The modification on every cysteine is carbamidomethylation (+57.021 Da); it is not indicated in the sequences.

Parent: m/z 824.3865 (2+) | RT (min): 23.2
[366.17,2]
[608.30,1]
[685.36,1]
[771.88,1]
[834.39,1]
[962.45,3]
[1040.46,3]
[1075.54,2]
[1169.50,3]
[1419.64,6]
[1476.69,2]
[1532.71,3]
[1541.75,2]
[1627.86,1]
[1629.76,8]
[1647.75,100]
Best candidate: DIHIETDGQFTESR
Estimated probability: 90%
Elemental formula: C69H106N20O27
Monoisotopic mass: 1646.7536 Da
Precursor mass error: +2.9 ppm
Intensity explained: 85%
Backbone bonds with an ion: 5 of 13
Protein: GPI transamidase component GPI16 (PDIGIT_LOCUS5112, A0A9W4UAH9)
Residues: 323-336
Precursor neutral mass: 1646.758 Da
Order taken from the database: T6-R14
Peak labels: 366.17 -> b3, 608.30 -> b5, 1040.46 -> y9, 1169.50 -> y10, 1419.64 -> y12, 1532.71 -> y13, 1647.75 -> parent
Apparently also in the isolation window: VAQCLLQDQSSELR/2 at m/z 823.91, with 685.36 -> b6, 834.39 -> y7, 962.45 -> y8, 1476.69 -> y12

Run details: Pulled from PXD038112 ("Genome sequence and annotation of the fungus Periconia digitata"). The sample under study is from Periconia digitata. Experimental condition: strain: Y3 (CNCM I-4278); material: mycelium. The peptides come from proteins digested with trypsin. Spectra from timsTOF Pro.